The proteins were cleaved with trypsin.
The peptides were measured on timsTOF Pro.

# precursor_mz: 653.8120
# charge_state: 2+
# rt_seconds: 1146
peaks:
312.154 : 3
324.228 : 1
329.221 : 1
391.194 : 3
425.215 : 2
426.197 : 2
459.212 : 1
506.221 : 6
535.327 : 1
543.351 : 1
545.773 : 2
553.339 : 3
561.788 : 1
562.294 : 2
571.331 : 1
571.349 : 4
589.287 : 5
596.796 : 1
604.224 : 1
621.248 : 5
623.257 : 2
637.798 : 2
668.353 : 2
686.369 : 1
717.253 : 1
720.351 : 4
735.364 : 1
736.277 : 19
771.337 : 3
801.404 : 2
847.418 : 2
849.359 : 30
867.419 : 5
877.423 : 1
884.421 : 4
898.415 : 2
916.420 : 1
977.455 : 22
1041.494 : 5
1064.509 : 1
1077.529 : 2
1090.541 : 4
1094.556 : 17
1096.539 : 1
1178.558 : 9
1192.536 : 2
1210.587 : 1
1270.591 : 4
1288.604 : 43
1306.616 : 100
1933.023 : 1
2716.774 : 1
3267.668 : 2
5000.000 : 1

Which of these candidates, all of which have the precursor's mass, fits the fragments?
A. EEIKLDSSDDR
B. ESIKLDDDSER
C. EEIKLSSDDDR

B, ESIKLDDDSER. Ion types: b and y; matched: 1 for A, 13 for B and 1 for C.

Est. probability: 0.99
Matched peaks: b3-H2O 312.154, int SIK 329.221, y3 391.194, y4 506.221, a5 543.351, y9 2+ 545.773, b5-H2O 553.339, b5 571.349, y10 2+ 589.287, y5-NH3 604.224, y5 621.248, b6 686.369, y6 736.277, b7 801.404, y7 849.359, b8-H2O 898.415, b8 916.420, y8 977.455, y9 1090.541, parent 1306.616